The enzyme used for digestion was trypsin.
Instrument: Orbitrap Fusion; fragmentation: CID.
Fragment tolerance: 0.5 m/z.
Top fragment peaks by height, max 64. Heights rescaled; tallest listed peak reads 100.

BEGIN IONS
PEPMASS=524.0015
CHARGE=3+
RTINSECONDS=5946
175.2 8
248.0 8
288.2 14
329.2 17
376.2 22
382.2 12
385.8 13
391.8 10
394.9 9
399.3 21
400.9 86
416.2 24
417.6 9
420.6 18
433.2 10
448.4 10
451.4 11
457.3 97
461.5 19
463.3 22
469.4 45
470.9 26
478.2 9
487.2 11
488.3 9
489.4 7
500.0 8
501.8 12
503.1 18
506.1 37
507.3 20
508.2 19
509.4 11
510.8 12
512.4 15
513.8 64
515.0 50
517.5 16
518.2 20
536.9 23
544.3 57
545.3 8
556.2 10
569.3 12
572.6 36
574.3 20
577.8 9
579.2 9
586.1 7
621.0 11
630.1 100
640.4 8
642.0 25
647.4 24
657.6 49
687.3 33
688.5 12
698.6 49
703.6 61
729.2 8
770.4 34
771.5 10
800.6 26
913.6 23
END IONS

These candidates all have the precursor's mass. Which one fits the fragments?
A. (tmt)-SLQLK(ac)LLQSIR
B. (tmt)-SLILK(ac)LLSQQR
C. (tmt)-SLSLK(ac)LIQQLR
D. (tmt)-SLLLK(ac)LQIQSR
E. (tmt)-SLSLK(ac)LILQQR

Answer: C

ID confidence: 99%
Fragment matches: 175.2 = y1; 288.2 = y2; 329.2 = y5^2; 385.8 = y6^2; 391.8 = b5-H2O^2; 400.9 = b5^2; 416.2 = y3; 448.4 = b6-H2O^2; 457.3 = b6^2; 470.9 = y7^2; 513.8 = b7^2; 544.3 = y4; 545.3 = y4+i; 577.8 = b8^2; 640.4 = y5-NH3; 642.0 = b9^2; 698.6 = b10^2; 770.4 = y6; 771.5 = y6+i; 913.6 = b6